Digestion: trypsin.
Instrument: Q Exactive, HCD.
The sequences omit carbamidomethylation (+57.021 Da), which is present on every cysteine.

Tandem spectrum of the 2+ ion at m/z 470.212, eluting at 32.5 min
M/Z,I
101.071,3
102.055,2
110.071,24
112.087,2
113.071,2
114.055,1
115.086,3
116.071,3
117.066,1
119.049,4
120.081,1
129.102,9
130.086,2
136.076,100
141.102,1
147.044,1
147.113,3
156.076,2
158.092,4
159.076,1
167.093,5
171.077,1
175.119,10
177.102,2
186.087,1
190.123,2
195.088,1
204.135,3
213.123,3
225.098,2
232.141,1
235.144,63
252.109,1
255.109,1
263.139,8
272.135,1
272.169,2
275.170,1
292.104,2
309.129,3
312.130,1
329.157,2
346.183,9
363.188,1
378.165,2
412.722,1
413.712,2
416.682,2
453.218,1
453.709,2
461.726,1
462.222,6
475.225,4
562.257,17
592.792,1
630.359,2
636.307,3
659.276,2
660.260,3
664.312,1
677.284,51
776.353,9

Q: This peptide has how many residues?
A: Number of residues: 8.

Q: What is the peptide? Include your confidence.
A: YVDSEGNR - 0.99

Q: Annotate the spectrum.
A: immonium E 102.055, immonium R-NH3 112.087, immonium Y 136.076, y1-NH3 158.092, y1 175.119, a2 235.144, b2 263.139, y2-NH3 272.135, y3-NH3 329.157, y3 346.183, b3 378.165, y4 475.225, y5 562.257, y6-H2O 659.276, y6-NH3 660.260, y6 677.284, y7 776.353

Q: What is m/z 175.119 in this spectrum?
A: Identity of m/z 175.119: y1 - the last residue (R), charge 1+.

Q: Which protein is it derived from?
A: Proteasome subunit beta type-5 (PSMB5, P28074), residues 172 to 179.